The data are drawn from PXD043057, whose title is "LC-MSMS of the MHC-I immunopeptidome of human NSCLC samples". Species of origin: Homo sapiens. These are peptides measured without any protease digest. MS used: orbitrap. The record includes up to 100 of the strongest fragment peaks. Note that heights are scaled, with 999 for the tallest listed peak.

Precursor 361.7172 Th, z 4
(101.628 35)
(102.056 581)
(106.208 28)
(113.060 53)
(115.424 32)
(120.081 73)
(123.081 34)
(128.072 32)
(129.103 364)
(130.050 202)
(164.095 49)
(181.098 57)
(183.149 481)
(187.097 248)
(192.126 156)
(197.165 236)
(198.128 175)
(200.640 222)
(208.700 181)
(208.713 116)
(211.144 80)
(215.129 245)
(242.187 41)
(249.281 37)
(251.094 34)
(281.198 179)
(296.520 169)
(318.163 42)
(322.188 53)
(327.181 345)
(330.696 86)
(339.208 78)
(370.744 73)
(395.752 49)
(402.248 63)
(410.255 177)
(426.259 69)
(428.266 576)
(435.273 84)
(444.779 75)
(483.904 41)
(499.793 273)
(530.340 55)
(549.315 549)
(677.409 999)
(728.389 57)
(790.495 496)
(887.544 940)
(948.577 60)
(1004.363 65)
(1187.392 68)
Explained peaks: 322.188 y2 +RF, 435.273 y3 +L, 549.315 y4 +N, 677.409 y5 +K, 339.208 y5++, 790.495 y6 +L, 395.752 y6++, 887.544 y7 +P, 296.520 y7+++, 428.266 b3 +KWL, 330.696 y5-NH3++, 499.793 y8-H2O++, 410.255 b3-H2O, 183.149 int. PL-CO, 211.144 int. PL, 242.187 int. LK, 102.056 Imm-E, 120.081 Imm-F
Peptide: KWLEPLKNLRF (high)
Chemical formula: C70H110N18O15 | Calculated mass: 1442.8398 Da | Mass error: -0.1 ppm | Matched intensity: 61% | Protein's organism: Homo sapiens | Neutral mass: 1442.840 Da | Stretches of unproven order: K1-L3, R10-F11